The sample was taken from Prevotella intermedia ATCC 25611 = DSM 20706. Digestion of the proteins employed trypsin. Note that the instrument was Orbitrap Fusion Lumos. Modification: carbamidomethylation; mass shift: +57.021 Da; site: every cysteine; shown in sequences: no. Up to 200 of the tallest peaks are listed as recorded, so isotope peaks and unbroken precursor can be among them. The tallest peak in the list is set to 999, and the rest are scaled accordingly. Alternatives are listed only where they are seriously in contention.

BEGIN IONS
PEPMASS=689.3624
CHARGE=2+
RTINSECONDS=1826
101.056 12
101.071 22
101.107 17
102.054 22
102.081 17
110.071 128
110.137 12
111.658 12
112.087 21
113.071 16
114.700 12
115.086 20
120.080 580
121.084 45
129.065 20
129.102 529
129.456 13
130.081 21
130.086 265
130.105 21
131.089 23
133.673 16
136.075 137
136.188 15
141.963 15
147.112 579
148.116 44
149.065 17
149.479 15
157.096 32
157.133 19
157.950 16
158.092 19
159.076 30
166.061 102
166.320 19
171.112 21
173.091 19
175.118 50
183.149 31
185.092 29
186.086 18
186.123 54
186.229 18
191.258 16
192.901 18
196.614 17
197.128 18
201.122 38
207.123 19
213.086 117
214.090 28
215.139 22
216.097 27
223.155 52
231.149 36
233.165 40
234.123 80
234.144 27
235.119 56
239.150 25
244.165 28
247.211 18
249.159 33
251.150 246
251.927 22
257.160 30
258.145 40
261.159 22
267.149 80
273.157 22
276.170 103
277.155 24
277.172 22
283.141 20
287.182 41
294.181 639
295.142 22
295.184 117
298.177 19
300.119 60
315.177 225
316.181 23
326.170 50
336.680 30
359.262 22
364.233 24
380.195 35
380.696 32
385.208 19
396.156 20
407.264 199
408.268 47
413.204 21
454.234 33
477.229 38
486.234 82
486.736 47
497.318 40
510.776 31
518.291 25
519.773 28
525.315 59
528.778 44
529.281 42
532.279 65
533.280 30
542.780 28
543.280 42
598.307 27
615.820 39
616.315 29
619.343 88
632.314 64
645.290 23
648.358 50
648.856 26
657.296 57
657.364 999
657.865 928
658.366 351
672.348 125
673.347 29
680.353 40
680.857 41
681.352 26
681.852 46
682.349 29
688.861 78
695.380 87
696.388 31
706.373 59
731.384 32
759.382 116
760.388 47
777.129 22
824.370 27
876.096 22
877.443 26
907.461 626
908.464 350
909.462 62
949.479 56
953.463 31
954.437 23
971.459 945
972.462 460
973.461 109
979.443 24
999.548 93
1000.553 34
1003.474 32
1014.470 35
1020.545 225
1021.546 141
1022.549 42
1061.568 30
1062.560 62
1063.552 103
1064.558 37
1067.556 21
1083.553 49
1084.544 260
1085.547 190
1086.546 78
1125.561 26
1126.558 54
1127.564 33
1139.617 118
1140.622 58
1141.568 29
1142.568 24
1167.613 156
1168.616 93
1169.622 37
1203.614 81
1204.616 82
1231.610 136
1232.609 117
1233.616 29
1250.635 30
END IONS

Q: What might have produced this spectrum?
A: ASRPLM[+15.9949]SPDIFK - secure

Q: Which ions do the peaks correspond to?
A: 657.36 -> prec-CH4SO 2+ | 971.46 -> b9 | 657.87 -> prec-CH4SO 2+ iso1 | 294.18 -> y2 | 907.46 -> b9-CH4SO | 120.08 -> F immonium | 147.11 -> y1 | 129.10 -> y1-H2O | 972.46 -> b9 iso1 | 658.37 -> prec-CH4SO 2+ iso2 | 908.46 -> b9-CH4SO iso1 | 130.09 -> y1-NH3 | 1084.54 -> b10 | 1020.55 -> b10-CH4SO | 315.18 -> b3 | 407.26 -> y3 | 1085.55 -> b10 iso1 | 1167.61 -> b11-CH4SO | 1021.55 -> b10-CH4SO iso1 | 1231.61 -> b11 | 672.35 -> b6 | 213.09 -> PD internal | 1232.61 -> b11 iso1 | 295.18 -> y2 iso1 | 759.38 -> b7 | 973.46 -> b9 iso2 | 1063.55 -> y9 | 276.17 -> y2-H2O | 999.55 -> y9-CH4SO | 1168.62 -> b11-CH4SO iso1 | 619.34 -> y5 | 695.38 -> b7-CH4SO | 486.23 -> b9 2+ | 1204.62 -> a11 iso1 | 1203.61 -> a11 | 1086.55 -> b10 iso2 | 532.28 -> y9 2+ | 909.46 -> b9-CH4SO iso2 | 300.12 -> SPD internal | 706.37 -> y6 | 525.32 -> b5 | 949.48 -> y8-NH3 | 326.17 -> PDI internal | 408.27 -> y3 iso1 | 760.39 -> b7 iso1 | 486.74 -> b9 2+ iso1 | 121.08 -> F immonium iso1 | 148.12 -> y1 iso1 | 1022.55 -> b10-CH4SO iso2 | 287.18 -> a3 | 680.86 -> prec-NH3 2+ | 233.17 -> IF-CO internal | 680.35 -> prec-H2O 2+ | 497.32 -> a5 | 477.23 -> b9-H2O 2+ | 1169.62 -> b11-CH4SO iso2 | 1064.56 -> y9 iso1 | 380.20 -> b7 2+ | 1000.55 -> y9-CH4SO iso1 | 731.38 -> a7 | 157.10 -> SP-CO internal | 380.70 -> b7 2+ iso1 | 696.39 -> b7-CH4SO iso1 | 336.68 -> b6 2+ | 159.08 -> b2 | 1233.62 -> b11 iso2 | 185.09 -> SP internal | 673.35 -> b6 iso1 | 542.78 -> b10 2+ | 214.09 -> PD internal iso1 | 277.16 -> y2-NH3 | 131.09 -> y1-NH3 iso1 | 316.18 -> b3 iso1 | 954.44 -> b9-NH3 | 277.17 -> y2-H2O iso1 | 261.16 -> IF internal | 413.20 -> SPDI internal | 112.09 -> R-NH3 immonium | 101.11 -> K immonium

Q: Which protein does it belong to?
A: PglZ domain-containing protein (CTM46_04595, A0A2D3LJR5), residues 212 to 223; the same sequence is also encoded elsewhere (other genes: 9).

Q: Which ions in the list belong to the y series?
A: y1, y2, y3, y5, y6 and y9.

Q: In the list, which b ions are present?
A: b2, b3, b5, b6, b7, b9, b10 and b11.

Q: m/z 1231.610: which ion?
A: m/z: 1231.610 | Ion: b11 | Description: the first 11 residues (ASRPLMSPDIF), charge 1+